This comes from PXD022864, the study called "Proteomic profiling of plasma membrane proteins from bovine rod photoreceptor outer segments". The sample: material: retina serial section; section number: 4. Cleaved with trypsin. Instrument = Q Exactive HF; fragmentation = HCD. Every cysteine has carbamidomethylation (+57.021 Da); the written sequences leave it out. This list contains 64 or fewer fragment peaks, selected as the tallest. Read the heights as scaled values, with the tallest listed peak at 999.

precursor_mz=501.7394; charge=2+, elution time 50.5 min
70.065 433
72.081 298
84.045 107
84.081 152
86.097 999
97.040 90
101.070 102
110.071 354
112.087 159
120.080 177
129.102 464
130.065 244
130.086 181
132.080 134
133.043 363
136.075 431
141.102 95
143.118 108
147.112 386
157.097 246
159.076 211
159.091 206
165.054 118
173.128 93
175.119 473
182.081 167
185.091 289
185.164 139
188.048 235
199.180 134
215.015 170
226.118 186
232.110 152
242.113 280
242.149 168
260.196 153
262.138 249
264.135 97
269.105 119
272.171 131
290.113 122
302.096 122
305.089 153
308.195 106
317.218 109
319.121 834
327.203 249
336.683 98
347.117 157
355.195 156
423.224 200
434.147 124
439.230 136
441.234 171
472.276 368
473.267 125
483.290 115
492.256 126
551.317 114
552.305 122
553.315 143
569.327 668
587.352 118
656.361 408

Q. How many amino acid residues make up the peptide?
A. Number of residues: 8.

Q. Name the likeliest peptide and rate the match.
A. CWSPPLDK (high, 98%)

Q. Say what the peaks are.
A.
* 70.07 = imm P
* 84.08 = imm K-NH3
* 86.10 = imm L/I
* 129.10 = y1-H2O
* 130.09 = y1-NH3
* 133.04 = a1
* 147.11 = y1
* 159.09 = imm W
* 262.14 = y2
* 308.20 = internal PPL
* 319.12 = a2
* 347.12 = b2
* 423.22 = internal PPLD
* 434.15 = b3
* 472.28 = y4
* 551.32 = y5-H2O
* 552.31 = y5-NH3
* 569.33 = y5
* 656.36 = y6

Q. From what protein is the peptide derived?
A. Glutaminase kidney isoform, mitochondrial (Gls, D3Z7P3, Mus musculus), residues 505 to 512 (not unique: other genes encoding it, 1).